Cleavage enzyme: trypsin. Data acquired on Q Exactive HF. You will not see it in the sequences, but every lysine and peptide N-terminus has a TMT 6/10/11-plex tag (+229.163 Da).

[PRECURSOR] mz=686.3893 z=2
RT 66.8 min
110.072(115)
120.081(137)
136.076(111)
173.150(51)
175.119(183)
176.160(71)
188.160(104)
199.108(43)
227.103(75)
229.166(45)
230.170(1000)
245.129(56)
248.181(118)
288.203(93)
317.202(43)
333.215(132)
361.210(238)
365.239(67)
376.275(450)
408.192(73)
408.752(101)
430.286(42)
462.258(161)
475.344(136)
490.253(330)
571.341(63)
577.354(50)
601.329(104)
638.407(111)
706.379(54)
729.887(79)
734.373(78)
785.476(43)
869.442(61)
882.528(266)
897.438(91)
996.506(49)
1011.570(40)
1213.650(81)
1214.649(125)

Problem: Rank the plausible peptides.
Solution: MEPFYVK (99%)

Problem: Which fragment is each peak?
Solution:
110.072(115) [unassigned]
120.081(137) [F immonium]
136.076(111) [Y immonium]
173.150(51) [unassigned]
175.119(183) [unassigned]
176.160(71) [unassigned]
188.160(104) [unassigned]
199.108(43) [internal-EP-CO]
227.103(75) [internal-EP]
229.166(45) [unassigned]
230.170(1000) [cleaved tag]
245.129(56) [internal-PF]
248.181(118) [unassigned]
288.203(93) [unassigned]
317.202(43) [unassigned]
333.215(132) [a1]
361.210(238) [b1]
365.239(67) [unassigned]
376.275(450) [y1]
408.192(73) [internal-PFY]
408.752(101) [unassigned]
430.286(42) [unassigned]
462.258(161) [a2]
475.344(136) [y2]
490.253(330) [b2]
571.341(63) [unassigned]
577.354(50) [unassigned]
601.329(104) [unassigned]
638.407(111) [y3]
706.379(54) [a4]
729.887(79) [unassigned]
734.373(78) [b4]
785.476(43) [y4]
869.442(61) [a5]
882.528(266) [y5]
897.438(91) [b5]
996.506(49) [b6]
1011.570(40) [y6]
1213.650(81) [unassigned]
1214.649(125) [unassigned]

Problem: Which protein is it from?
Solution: Serpin family G member 1 (SERPING1, F7CZW9), residues 378 to 384.

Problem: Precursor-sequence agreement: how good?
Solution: Calc. m/z 686.3910, error -2.4 ppm.

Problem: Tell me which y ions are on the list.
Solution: y1, y2, y3, y4, y5 and y6.

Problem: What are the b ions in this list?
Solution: b1, b2, b4, b5 and b6.